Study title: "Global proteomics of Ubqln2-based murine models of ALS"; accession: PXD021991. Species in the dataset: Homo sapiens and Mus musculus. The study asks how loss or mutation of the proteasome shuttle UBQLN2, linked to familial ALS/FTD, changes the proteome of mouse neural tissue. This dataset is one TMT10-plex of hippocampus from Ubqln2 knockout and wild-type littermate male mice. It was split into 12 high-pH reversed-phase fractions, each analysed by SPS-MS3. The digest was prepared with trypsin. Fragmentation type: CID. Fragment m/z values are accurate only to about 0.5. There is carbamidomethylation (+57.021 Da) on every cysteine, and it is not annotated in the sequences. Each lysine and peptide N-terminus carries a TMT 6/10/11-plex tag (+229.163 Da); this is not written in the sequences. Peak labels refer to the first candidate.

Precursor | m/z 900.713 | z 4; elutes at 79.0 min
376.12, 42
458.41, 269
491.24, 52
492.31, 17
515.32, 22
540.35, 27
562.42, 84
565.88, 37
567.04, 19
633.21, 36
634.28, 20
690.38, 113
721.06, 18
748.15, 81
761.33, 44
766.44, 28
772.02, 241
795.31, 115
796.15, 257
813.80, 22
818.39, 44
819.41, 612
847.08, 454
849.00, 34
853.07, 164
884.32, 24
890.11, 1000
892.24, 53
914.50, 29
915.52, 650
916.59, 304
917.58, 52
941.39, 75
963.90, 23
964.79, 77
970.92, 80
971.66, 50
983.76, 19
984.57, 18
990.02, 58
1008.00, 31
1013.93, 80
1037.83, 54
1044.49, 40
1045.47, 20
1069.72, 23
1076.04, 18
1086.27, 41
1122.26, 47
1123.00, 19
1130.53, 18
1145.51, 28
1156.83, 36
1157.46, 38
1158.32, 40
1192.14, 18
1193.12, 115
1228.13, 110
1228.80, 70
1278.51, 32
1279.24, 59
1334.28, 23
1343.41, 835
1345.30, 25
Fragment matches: y8²⁺ 458.41; y2 491.24; y2 13C 492.31; y3 562.42; y5 690.38; y6 761.33; y7 818.39; y8 915.52; y8 13C 916.59; y9 1044.49; y9 13C 1045.47; b18²⁺ 1086.27; b10 1130.53; y10 1145.51; b22²⁺ 1228.13; b24²⁺ 1343.41
Best match: EEPASGSAATPAAAEKDEAAAATEPGAGAADK
Probability: 99%
Alternatives: none
Modified residues: only the fixed ones; Formula: C143[13C]12H250N37[15N]3O57; Share of listed intensity explained: 37%; Bond coverage: 10 of 31; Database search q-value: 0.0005; From protein: Myristoylated alanine-rich C-kinase substrate (Marcks, P26645); Location: 70-101